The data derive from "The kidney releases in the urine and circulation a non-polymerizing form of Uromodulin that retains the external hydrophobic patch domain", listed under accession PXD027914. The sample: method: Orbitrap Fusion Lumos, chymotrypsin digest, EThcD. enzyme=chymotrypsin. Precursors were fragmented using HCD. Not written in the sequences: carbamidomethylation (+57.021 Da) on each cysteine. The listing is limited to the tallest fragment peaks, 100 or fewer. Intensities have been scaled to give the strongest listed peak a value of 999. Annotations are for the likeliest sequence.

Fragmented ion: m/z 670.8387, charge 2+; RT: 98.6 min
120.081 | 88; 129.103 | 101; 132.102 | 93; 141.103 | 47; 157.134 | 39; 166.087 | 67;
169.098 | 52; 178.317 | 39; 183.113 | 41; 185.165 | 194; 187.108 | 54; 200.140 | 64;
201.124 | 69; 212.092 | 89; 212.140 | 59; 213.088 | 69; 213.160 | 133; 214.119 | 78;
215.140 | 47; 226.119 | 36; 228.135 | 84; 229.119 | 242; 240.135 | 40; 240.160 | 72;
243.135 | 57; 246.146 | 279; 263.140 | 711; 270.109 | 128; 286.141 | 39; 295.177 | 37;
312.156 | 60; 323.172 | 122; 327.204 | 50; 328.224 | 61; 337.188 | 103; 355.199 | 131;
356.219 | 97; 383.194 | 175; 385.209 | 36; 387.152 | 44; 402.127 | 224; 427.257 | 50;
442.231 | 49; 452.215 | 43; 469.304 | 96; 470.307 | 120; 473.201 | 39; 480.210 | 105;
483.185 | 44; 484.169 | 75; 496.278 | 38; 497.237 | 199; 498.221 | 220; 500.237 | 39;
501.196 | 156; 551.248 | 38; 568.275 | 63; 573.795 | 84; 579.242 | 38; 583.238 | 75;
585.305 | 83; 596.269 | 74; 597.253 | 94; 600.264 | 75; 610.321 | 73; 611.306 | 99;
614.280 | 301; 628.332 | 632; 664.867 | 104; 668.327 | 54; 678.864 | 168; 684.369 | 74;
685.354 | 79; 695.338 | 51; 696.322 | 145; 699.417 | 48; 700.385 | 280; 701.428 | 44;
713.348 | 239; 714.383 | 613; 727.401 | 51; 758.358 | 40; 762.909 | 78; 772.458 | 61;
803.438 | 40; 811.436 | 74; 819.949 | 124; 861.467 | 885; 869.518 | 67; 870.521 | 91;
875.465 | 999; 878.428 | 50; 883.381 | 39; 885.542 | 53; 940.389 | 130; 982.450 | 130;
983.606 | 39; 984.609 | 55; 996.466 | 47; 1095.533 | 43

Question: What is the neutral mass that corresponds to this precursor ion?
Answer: The m/z less the proton mass (1.00728), all multiplied by 2, is 1339.663 Da.

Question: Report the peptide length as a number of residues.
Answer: It has 13 residues.

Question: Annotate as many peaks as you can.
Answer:
132.10	y(1)
246.15	y(2)
628.33	y(6)
727.40	y(7)
213.16	b(2)
327.20	b(3)
442.23	b(4)
614.28	b(6)
713.35	b(7)
982.45	b(10)
1095.53	b(11)
228.14	y(2)-18
229.12	y(2)-17
610.32	y(6)-18
611.31	y(6)-17
996.47	y(10)-18
596.27	b(6)-18
597.25	b(6)-17
695.34	b(7)-18
696.32	b(7)-17
185.17	a(2)
685.35	a(7)
270.11	PDG internal
286.14	DGL internal
312.16	DVP internal
383.19	PDGL internal
387.15	DGDV internal
402.13	NDGD internal
497.24	PDGLN internal

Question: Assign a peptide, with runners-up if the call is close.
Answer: IVNDGDVPDGLNL
Posterior probability: 99%

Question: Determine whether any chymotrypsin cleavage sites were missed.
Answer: The sequence shows 1: after L11.

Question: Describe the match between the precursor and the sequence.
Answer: Calculated m/z: 670.8383; error: +0.7 ppm.

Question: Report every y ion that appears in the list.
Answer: y1, y2, y6 and y7.